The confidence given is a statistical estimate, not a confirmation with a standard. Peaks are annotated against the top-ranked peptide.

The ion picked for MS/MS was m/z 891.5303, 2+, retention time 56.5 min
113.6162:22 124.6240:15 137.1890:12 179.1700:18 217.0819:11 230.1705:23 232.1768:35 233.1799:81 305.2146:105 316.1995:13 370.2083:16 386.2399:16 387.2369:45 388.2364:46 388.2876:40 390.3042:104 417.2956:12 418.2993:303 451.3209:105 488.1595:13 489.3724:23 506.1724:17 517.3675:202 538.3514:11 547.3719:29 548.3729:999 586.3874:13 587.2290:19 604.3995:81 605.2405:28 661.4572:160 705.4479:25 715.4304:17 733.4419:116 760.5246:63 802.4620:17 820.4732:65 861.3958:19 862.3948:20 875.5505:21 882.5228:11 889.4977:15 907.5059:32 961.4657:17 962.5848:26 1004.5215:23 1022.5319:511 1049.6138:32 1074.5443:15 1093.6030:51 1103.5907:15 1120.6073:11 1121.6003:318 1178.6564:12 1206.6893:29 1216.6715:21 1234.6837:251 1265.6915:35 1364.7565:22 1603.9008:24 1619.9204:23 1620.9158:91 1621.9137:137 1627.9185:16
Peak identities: 451.3209 = y1 +K[+304.2071] | 548.3729 = y2 +P | 661.4572 = y3 +L | 760.5246 = y4 +V | 875.5505 = y5 +D | 962.5848 = y6 +S | 1049.6138 = y7 +S | 1178.6564 = y8 +E | 1265.6915 = y9 +S | 1364.7565 = y10 +V | 418.2993 = b1 +[+304.2071]-L | 517.3675 = b2 +V | 604.3995 = b3 +S | 733.4419 = b4 +E | 820.4732 = b5 +S | 907.5059 = b6 +S | 1022.5319 = b7 +D | 1121.6003 = b8 +V | 1234.6837 = b9 +L | 586.3874 = b3-H2O | 715.4304 = b4-H2O | 802.4620 = b5-H2O | 889.4977 = b6-H2O | 1004.5215 = b7-H2O | 1103.5907 = b8-H2O | 1216.6715 = b9-H2O | 390.3042 = a1 | 489.3724 = a2 | 705.4479 = a4 | 1093.6030 = a8 | 1206.6893 = a9 | 882.5228 = p-H2O++ | 217.0819 = internal SE | 305.2146 = tag ion
Proposed sequence: [+304.2071]-LVSESSDVLPK[+304.2071]
Confidence: secure
Modified residues: a TMTpro tag on the N-terminus and a TMTpro tag on K11 | Molecular formula: C67[13C]14H138N14[15N]4O25 | Calculated mass: 1781.0432 Da | Error: +1.6 ppm | Share of listed intensity explained: 81% | Bond coverage: 10 of 10 | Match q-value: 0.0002 | Protein match: Keratin, type II cytoskeletal 8 (KRT8, P05787) | Position in protein: 473-483 | Taxon: Homo sapiens | Order not shown by the fragments: none

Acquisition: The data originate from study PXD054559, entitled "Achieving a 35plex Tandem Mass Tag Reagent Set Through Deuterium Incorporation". In terms of species, the sample is from Homo sapiens. Cleaved with trypsin. The experiment used HCD for fragmentation.